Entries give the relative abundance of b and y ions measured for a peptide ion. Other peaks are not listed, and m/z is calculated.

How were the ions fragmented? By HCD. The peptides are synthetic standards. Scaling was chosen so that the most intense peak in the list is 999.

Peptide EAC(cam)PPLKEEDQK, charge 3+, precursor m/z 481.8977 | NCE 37
147.113 378 y_1
201.087 56 b_2
275.171 607 y_2
361.118 46 b_3
388.693 98 y_6^2
390.198 144 y_3
445.235 81 y_7^2
493.761 783 y_8^2
519.241 205 y_4
542.288 999 y_9^2
622.303 33 y_10^2
648.284 395 y_5
649.290 106 b_11^2
776.378 528 y_6
889.463 307 y_7
986.515 602 y_8
1083.568 66 y_9

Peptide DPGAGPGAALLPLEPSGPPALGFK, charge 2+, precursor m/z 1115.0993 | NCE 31
147.113 12 y_1
213.087 27 b_2
270.108 79 b_3
294.181 15 y_2
341.146 71 b_4
351.203 71 y_3
398.167 142 b_5
464.287 46 y_4
495.220 19 b_6
535.324 33 y_5
552.241 55 b_7
623.278 198 b_8
632.377 49 y_6
655.361 16 y_13^2
694.315 244 b_9
711.903 6 y_14^2
729.429 268 y_7
786.451 158 y_8
807.400 271 b_10
873.483 40 y_9
916.519 14 y_19^2
920.484 352 b_11
945.030 11 y_20^2
970.536 712 y_10
1017.536 9 b_12
1057.586 8 y_23^2
1099.578 88 y_11
1130.620 10 b_13
1212.662 33 y_12
1259.663 20 b_14
1309.715 999 y_13
1422.799 192 y_14
1535.883 92 y_15
1606.920 69 y_16
1677.957 17 y_17
1734.979 6 y_18
1832.032 18 y_19
1889.053 12 y_20

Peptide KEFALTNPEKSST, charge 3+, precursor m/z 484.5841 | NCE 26
120.066 76 y_1
207.098 14 y_2
258.145 33 b_2
294.130 3 y_3
295.171 14 b_5^2
324.664 999 y_6^2
345.695 46 b_6^2
381.685 84 y_7^2
402.716 15 b_7^2
405.213 29 b_3
422.225 83 y_4
432.209 17 y_8^2
476.250 309 b_4
515.764 3 b_9^2
551.267 84 y_5
589.334 395 b_5
623.327 14 b_11^2
648.320 756 y_6
666.843 15 b_12^2
690.382 153 b_6
762.363 63 y_7
804.425 93 b_7
863.411 9 y_8
1030.520 3 b_9

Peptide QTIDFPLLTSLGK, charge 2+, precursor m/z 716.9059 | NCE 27
147.113 98 y_1
204.134 142 y_2
230.114 208 b_2
317.218 38 y_3
404.250 55 y_4
414.763 110 y_8^2
488.297 53 y_9^2
505.298 159 y_5
618.382 55 y_6
828.519 999 y_8
975.587 218 y_9
1090.614 433 y_10
1203.698 300 y_11
1229.678 39 b_11

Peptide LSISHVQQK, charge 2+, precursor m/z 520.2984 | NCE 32
147.113 167 y_1
201.123 394 b_2
275.171 99 y_2
320.182 200 y_5^2
363.698 432 y_6^2
401.239 20 b_4
403.230 205 y_3
420.240 376 y_7^2
463.756 784 y_8^2
502.298 355 y_4
538.298 97 b_5
637.367 123 b_6
639.357 352 y_5
726.389 999 y_6
765.425 125 b_7
839.473 365 y_7
893.484 85 b_8
926.505 352 y_8

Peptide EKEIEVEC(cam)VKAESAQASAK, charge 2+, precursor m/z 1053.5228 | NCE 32
305.182 453 y_3
376.219 600 y_4
387.187 654 b_3
662.347 471 y_7
728.383 462 b_6
860.433 434 y_16^2
862.427 825 y_9
989.002 407 y_18^2
990.521 883 y_10
1089.590 567 y_11
1249.620 533 y_12
1378.663 999 y_13
1477.732 603 y_14
1606.774 819 y_15

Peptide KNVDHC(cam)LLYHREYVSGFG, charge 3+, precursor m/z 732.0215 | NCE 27
223.108 480 y_2
243.145 34 b_2
280.129 66 y_3
342.214 25 b_3
367.161 118 y_4
377.669 112 b_6^2
434.211 158 b_7^2
457.241 144 b_4
466.230 20 y_5
490.753 135 b_8^2
526.251 71 y_9^2
572.284 84 b_9^2
594.299 84 b_5
607.783 24 y_10^2
640.814 45 b_10^2
718.864 52 b_11^2
754.330 26 b_6
783.386 84 b_12^2
800.882 50 y_13^2
864.917 226 b_13^2
867.414 50 b_7
869.412 135 y_14^2
914.437 396 y_8
914.452 396 b_14^2
926.925 66 y_15^2
957.968 166 b_15^2
976.460 128 y_16^2
980.498 41 b_8
986.478 999 b_16^2
1033.481 281 y_17^2
1051.496 102 y_9
1060.013 40 b_17^2
1143.562 38 b_9
1214.559 63 y_10

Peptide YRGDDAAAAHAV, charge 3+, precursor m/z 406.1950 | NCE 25
118.086 31 y_1
189.123 15 y_2
234.632 114 y_5^2
246.614 19 b_4^2
270.150 128 y_6^2
304.127 126 b_5^2
305.669 9 y_7^2
320.172 30 b_2
326.182 268 y_3
339.646 125 b_6^2
363.182 5 y_8^2
375.164 27 b_7^2
377.193 9 b_3
397.219 377 y_4
468.257 836 y_5
492.220 131 b_4
514.731 9 b_10^2
539.294 444 y_6
550.249 7 b_11^2
607.247 941 b_5
610.331 19 y_7
678.284 999 b_6
725.358 5 y_8
749.321 204 b_7
891.396 9 b_9

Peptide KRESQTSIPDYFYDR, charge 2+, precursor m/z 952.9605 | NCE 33
175.119 999 y_1
285.203 56 b_2
290.146 67 y_2
414.246 46 b_3
501.278 70 b_4
600.278 60 y_4
763.341 825 y_5
817.416 96 b_7
888.913 42 y_14^2
930.500 128 b_8

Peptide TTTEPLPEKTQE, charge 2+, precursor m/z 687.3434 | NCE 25
148.060 35 y_1
203.103 153 b_2
276.119 35 y_2
304.150 24 b_3
366.182 26 y_6^2
377.167 24 y_3
433.193 233 b_4
471.251 201 y_8^2
505.262 47 y_4
530.246 25 b_5
535.772 25 y_9^2
549.787 17 b_10^2
586.296 40 y_10^2
613.817 42 b_11^2
634.304 13 y_5
636.820 11 y_11^2
643.330 119 b_6
731.357 575 y_6
844.441 50 y_7
869.425 14 b_8
941.494 999 y_8
997.520 18 b_9
1070.536 68 y_9
1098.568 60 b_10
1171.584 87 y_10
1226.626 19 b_11